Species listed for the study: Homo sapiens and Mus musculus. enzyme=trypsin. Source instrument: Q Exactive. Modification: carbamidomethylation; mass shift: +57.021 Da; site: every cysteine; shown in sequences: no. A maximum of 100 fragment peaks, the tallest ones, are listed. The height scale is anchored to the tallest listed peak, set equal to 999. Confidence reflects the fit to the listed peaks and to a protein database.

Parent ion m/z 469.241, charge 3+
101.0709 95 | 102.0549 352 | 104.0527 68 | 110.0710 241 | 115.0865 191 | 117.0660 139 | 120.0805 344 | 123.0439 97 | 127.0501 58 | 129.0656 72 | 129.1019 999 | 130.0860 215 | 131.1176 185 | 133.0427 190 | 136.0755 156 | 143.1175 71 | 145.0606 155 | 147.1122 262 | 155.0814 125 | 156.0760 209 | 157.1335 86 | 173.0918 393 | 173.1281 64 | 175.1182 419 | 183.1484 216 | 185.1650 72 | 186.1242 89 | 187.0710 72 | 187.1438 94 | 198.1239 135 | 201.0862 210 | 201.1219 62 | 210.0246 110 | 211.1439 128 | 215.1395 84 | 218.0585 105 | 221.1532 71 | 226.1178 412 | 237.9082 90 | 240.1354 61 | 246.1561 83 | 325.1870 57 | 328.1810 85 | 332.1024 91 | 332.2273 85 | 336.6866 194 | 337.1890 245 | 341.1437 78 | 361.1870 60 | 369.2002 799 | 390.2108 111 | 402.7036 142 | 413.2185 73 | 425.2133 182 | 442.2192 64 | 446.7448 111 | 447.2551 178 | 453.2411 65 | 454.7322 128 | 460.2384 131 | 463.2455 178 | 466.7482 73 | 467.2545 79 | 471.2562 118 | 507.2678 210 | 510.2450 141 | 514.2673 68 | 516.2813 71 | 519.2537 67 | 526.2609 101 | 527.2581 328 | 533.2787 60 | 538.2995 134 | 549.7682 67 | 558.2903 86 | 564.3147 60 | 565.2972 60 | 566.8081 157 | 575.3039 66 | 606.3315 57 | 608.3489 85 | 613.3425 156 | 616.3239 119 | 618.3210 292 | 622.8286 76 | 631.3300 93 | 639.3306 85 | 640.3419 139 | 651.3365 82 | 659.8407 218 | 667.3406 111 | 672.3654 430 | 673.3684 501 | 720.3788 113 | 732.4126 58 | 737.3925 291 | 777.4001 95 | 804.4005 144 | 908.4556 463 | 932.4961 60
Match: SGETVKHEISYR, 99%
PTMs: none | Monoisotopic mass: 1404.6997 Da | Observed mass: 1404.701 Da
Ions assigned:
y1 175.1182
y3 425.2133
y4 538.2995
y5 667.3406
y6 804.4005
y6 2+ 402.7036
y7 932.4961
y7 2+ 466.7482
y8 2+ 516.2813
y9 2+ 566.8081
y10 2+ 631.3300
y11 2+ 659.8407
b2 145.0606
y9-NH3 2+ 558.2903
b2-H2O 127.0501
b7-H2O 2+ 361.1870
b10-NH3 2+ 526.2609
a2 117.0660
Imm-E 102.0549
Imm-H 110.0710
Imm-Y 136.0755
y7 2+ iso1 467.2545
Looks chimeric with: CGNVNFAR (2+), giving b2 218.0585, y2 246.1561, b3 332.1024, y4 507.2678, y5 606.3315, y6 720.3788, y7 777.4001